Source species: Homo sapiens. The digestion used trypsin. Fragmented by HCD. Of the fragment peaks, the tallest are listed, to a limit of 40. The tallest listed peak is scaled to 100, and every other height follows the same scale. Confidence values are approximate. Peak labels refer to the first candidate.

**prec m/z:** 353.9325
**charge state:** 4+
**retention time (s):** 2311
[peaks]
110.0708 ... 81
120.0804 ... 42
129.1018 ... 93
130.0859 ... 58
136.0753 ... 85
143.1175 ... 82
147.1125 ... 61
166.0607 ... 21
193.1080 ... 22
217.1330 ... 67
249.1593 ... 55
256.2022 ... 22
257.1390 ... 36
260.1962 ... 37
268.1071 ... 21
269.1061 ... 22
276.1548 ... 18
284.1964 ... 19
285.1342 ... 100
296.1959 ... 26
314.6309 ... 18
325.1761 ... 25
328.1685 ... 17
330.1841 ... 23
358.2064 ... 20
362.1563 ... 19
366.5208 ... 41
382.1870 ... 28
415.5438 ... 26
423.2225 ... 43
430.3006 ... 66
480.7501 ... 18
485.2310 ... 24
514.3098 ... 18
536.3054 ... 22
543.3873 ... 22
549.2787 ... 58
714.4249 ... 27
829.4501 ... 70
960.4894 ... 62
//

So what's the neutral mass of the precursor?
1411.701 Da, which is the difference m/z − 1.00728 multiplied by 4.

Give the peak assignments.
m/z 147.1125: y1 +K
m/z 358.2064: y3 +PN
m/z 514.3098: y4 +R
m/z 714.4249: y6 +SL
m/z 829.4501: y7 +D
m/z 960.4894: y8 +M
m/z 480.7501: y8(2+)
m/z 549.2787: y9(2+) +H
m/z 366.5208: y9(3+)
m/z 415.5438: y10(3+) +F
m/z 129.1018: y1-H2O
m/z 130.0859: y1-NH3
m/z 382.1870: int. PFH
m/z 110.0708: imm. H
m/z 120.0804: imm. F

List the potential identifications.
APFHMDSLRPNK (high)